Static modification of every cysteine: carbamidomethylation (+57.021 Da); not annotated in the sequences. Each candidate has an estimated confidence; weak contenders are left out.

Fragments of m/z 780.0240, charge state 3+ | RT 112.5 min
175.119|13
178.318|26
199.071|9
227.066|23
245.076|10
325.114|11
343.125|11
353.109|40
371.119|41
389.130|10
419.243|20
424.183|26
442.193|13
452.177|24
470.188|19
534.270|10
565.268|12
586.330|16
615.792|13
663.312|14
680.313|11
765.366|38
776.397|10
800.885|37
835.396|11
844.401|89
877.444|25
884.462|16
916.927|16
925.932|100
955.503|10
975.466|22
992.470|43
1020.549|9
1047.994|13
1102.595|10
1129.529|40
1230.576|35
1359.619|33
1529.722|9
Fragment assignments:
175.12	y1
227.07	b2-H2O
245.08	b2
371.12	b4-H2O
389.13	b4
419.24	y3
470.19	b5-H2O
534.27	y4
565.27	y9++
615.79	y10++
663.31	y5
680.31	y11++
765.37	y13++
776.40	y6
800.89	y14++
835.40	y15-H2O++
844.40	y15++
877.44	y7
916.93	y16-H2O++
925.93	y16++
975.47	y17++
992.47	y8
1129.53	y9
1230.58	y10
1359.62	y11
1529.72	y13
Best match: EDGSVYSAGIETHDTIEDMLR
Chance of being right: 0.99
Lower-ranked matches: none close
Modifications: none; Formula: C97H152N26O39S; Monoisotopic mass: 2337.0431 Da; Neutral mass: 2337.050 Da; Order taken from the database: E1-D2, G3-S4, G9-I10, M19-L20

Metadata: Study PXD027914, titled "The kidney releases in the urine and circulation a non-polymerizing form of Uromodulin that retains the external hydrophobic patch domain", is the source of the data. Conditions of this sample: organism: Homo sapiens; method: Orbitrap Fusion Lumos, trypsin digest, EThcD. Proteins were cut into peptides with trypsin. The method of fragmentation was HCD.